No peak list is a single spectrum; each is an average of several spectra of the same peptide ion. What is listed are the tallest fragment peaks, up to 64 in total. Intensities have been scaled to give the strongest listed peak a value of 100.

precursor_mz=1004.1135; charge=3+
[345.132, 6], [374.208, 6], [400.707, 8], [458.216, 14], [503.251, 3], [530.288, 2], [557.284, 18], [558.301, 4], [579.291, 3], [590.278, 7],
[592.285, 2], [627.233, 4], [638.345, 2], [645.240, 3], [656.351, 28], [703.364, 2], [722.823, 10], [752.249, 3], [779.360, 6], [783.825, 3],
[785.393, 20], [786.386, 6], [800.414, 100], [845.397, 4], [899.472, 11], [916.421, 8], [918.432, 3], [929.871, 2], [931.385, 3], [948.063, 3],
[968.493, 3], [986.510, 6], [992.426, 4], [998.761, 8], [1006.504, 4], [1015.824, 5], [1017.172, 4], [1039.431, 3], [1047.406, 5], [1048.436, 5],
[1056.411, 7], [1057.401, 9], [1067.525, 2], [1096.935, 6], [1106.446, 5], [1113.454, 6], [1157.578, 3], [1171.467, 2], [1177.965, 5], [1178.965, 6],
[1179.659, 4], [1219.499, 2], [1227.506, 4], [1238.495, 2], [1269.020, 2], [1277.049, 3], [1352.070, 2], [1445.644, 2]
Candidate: GASEIVVEMC[Carbamidomethyl]DMMIDGDGNSVPLSEAQR (0.99)
Formula: C121H200N34O47S4 | Calculated monoisotopic mass: 3009.3188 Da | Explained intensity: 70% | Cleavages seen: 16 of 27
Assignments: 374.208: y_3; 503.251: y_4; 590.278: y_5; 703.364: y_6; 800.414: y_7; 400.707: y_7^2; 899.472: y_8; 986.510: y_9; 1157.578: y_11; 579.291: y_11^2; 722.823: y_14^2; 779.360: y_15^2; 1113.454: y_20^2; 1177.965: y_21^2; 1227.506: y_22^2; 1277.049: y_23^2; 345.132: b_4; 458.216: b_5; 557.284: b_6; 656.351: b_7; 785.393: b_8; 916.421: b_9; 968.493: y_9-H2O; 1039.431: y_19-NH3^2; 638.345: b_7-H2O; 786.386: b_8 isotope

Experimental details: The sample analysed here came from Zea mays. Dissociation method: CID.